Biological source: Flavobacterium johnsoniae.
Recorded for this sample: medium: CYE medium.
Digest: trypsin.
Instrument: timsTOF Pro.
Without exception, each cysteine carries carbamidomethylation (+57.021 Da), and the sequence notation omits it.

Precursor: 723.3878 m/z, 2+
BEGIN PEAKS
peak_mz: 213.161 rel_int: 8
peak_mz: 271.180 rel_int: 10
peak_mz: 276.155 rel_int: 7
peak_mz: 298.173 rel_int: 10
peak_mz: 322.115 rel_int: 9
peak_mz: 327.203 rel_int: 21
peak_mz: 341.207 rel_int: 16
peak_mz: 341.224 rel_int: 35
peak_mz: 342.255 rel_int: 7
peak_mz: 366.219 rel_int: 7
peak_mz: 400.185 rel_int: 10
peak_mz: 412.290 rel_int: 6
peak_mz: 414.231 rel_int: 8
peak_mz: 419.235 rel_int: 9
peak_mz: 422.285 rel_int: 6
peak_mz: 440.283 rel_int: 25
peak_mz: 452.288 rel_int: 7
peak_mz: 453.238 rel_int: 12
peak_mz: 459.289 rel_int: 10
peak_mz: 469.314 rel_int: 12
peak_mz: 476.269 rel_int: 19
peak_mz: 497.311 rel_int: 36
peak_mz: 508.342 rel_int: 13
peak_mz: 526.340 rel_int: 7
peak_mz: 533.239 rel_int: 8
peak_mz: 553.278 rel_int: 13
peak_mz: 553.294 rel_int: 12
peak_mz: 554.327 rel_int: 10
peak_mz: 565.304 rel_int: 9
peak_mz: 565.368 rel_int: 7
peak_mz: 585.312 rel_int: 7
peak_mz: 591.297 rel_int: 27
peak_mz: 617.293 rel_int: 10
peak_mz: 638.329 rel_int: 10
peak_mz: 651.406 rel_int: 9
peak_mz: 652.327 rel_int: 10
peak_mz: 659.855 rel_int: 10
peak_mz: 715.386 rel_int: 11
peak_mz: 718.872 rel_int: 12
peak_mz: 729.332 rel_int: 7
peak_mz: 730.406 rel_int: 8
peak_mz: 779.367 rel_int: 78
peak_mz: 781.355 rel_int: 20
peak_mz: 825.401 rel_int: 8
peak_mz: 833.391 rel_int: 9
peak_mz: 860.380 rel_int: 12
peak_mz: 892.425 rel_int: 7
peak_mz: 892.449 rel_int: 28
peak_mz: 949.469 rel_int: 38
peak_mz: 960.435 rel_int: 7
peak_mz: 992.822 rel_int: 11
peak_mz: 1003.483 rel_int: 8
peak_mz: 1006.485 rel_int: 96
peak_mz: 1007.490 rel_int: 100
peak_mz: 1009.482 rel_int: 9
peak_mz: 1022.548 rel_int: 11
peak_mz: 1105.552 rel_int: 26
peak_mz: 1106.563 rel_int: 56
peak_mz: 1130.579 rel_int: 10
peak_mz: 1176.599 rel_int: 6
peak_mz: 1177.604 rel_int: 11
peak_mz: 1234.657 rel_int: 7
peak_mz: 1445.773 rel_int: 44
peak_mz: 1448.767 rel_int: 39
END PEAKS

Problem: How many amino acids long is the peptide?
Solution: Its length is 15 residues.

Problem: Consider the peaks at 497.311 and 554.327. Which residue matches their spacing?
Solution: Gap of 57.016 observed, consistent with residue mass 57.021 for glycine (G).

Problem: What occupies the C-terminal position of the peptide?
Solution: Residue: lysine (K).

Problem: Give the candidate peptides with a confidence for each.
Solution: LGVAVGGLGMDSLEK - 0.99

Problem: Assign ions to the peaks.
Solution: [(1007.49, "y10 iso1"), (1006.49, "y10"), (779.37, "y7"), (949.47, "y9"), (497.31, "b6"), (341.22, "b4"), (892.45, "y8"), (591.30, "y5"), (1105.55, "y11"), (440.28, "b5"), (327.20, "internal GVAV"), (476.27, "y4"), (553.28, "y11^2"), (469.31, "a6"), (554.33, "b7"), (638.33, "y13^2"), (276.16, "y2"), (412.29, "a5"), (1176.60, "y12")]

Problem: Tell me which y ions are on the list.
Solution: y2, y4, y5, y7, y8, y9, y10, y11, y12 and y13.

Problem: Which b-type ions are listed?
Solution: b4, b5, b6 and b7.